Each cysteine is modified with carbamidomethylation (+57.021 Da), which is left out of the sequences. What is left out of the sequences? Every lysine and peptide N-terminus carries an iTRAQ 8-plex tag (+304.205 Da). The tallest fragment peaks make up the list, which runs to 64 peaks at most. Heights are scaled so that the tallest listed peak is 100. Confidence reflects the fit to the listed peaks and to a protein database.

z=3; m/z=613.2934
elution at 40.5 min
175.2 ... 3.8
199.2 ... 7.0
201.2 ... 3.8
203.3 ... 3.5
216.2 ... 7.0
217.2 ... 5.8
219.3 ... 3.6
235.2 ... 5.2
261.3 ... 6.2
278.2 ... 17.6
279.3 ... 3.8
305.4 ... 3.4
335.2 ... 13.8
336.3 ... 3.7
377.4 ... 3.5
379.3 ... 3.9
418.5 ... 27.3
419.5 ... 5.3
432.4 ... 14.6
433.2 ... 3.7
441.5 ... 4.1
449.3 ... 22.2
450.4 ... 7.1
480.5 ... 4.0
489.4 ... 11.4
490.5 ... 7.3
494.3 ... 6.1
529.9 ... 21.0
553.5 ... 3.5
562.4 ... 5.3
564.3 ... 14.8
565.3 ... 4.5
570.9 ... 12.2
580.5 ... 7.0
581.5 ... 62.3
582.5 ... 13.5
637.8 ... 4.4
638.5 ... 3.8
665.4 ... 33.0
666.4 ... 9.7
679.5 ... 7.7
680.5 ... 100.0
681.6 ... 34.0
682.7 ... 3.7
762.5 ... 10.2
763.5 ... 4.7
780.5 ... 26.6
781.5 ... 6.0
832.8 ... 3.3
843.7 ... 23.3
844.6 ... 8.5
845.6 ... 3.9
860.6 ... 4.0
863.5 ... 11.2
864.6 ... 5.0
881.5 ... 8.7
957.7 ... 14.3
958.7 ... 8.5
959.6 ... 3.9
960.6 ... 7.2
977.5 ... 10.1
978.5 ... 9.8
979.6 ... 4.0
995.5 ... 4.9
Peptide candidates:
  LYVYNTDTDNCR (0.99)
Molecular formula: C71[13C]7H120N21[15N]O27S
Theoretical neutral mass: 1836.8619 Da
Precursor mass error: -1.9 ppm
Share of listed intensity explained: 73%
Bonds covered: 11 of 11
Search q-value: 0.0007
Source protein: Golgi reassembly-stacking protein 2 (Gorasp2, Q9R064)
Protein positions: 163-174
Precursor neutral mass: 1836.858 Da
Residues whose order the peaks leave open: none
Fragment matches:
175.2	y1
335.2	y2
449.3	y3
564.3	y4
665.4	y5
780.5	y6
881.5	y7
441.5	y7²⁺
995.5	y8
418.5	b1
581.5	b2
680.5	b3
843.7	b4
957.7	b5
529.9	b6²⁺
977.5	y8-H2O
489.4	y8-H2O²⁺
570.9	y9-H2O²⁺
553.5	a2
432.4	y7-H2O²⁺ or y3-NH3
419.5	b1+i
450.4	y3+i
565.3	y4+i
582.5	b2+i
666.4	y5+i
681.6	b3+i
781.5	y6+i
844.6	b4+i
958.7	b5+i

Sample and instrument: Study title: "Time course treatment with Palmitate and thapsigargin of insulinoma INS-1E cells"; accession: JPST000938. Sample species: Rattus rattus. The sample: material: INS-1E insulinoma cells; strain: INS-1E. The protease used was trypsin. Tandem mass spectra were obtained on LTQ Orbitrap Velos by means of CID fragmentation. Fragment tolerance: 0.5 m/z.